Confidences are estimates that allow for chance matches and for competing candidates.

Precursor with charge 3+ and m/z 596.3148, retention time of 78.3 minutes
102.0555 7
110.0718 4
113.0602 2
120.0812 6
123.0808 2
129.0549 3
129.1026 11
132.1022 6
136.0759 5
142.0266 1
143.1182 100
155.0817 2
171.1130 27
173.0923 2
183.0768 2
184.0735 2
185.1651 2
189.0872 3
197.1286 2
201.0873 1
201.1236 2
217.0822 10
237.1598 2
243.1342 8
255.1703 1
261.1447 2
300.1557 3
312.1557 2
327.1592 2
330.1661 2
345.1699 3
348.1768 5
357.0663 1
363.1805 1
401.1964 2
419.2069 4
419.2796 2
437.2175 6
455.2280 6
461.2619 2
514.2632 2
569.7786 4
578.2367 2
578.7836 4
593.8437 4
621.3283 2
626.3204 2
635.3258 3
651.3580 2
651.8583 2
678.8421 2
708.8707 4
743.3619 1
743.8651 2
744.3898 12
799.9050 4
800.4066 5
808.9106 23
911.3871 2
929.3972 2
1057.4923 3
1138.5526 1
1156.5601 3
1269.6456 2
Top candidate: GIEADDDRLNKVISEL
Match confidence: 0.99
Other possibilities: n/a
Modifications: none | Elemental formula: C75H127N21O29 | Precursor mass error: +6.5 ppm | Measured neutral mass: 1785.923 Da | Residues the ladder does not order: G1-I2, D7-V12
What each peak is:
imm. E: 102.0555
y1: 132.1022
a2: 143.1182
b2: 171.1130
int(EA-CO): 173.0923
int(EA-H2O): 183.0768
int(SE-CO): 189.0872
int(EA): 201.0873
int(IS): 201.1236
int(SE): 217.0822
y2-H2O: 243.1342
y2: 261.1447
b3: 300.1557
y3-H2O: 330.1661
y3: 348.1768
y4: 461.2619
y10++: 593.8437
y11++: 651.3580
y11++ 13C: 651.8583
y12++: 708.8707
y13++: 744.3898
y14-H2O++: 799.9050
y14-H2O++ 13C: 800.4066
y14++: 808.9106

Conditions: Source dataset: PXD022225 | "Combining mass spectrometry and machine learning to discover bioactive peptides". The sample was sourced from Mus musculus. Sample details: material: brain; strain: C57BL/KS; genotype: Lepr db/+; health: lean control; time: age 15 weeks. Proteolytic digestion was not part of the sample preparation. Which fragmentation method? HCD.